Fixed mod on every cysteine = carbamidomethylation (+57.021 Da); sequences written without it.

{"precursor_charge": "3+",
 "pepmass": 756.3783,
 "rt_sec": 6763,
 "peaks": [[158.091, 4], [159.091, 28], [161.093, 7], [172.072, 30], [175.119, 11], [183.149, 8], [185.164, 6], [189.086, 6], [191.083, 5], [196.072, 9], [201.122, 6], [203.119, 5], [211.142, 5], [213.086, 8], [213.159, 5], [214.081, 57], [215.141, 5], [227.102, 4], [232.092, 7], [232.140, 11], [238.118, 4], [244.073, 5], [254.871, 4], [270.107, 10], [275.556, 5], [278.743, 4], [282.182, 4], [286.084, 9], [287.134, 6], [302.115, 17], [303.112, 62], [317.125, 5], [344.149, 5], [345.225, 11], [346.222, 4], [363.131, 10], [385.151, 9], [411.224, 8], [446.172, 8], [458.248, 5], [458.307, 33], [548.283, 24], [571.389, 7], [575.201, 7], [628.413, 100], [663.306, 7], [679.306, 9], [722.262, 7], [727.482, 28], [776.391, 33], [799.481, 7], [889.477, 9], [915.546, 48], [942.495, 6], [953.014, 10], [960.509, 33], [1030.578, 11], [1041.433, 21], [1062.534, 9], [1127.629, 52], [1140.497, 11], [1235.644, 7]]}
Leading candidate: [Carbamyl]-TSMTEEYRVPDGMVGLIIGR
Reliability: 99%
PTMs: carbamylation on the N-terminus
Formula: C96H159N27O32S2
Calculated monoisotopic mass: 2266.1086 Da
Matched intensity: 54%
Cleavages seen: 14 of 19
Source protein: Far upstream element-binding protein 2 (KHSRP, Q92945)
Protein positions: 143-162
Taxon: Homo sapiens
Annotated peaks: 158.091 is y1-NH3, 175.119 is y1, 213.086 is int. PD, 214.081 is b2-H2O, 232.092 is b2, 232.140 is y2, 270.107 is int. PDG, 345.225 is y3, 363.131 is b3, 446.172 is b4-H2O, 458.307 is y4, 548.283 is int. EYRV, 571.389 is y5, 628.413 is y6, 722.262 is b6, 727.482 is y7, 915.546 is y9, 953.014 is y17++, 1030.578 is y10, 1041.433 is b8, 1127.629 is y11, 1140.497 is b9

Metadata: The sample under study is from Homo sapiens. Sample details: material: cultured cells; fraction: HILIC fraction 12. Peptides were produced with trypsin as the protease. Ion dissociation was performed by HCD.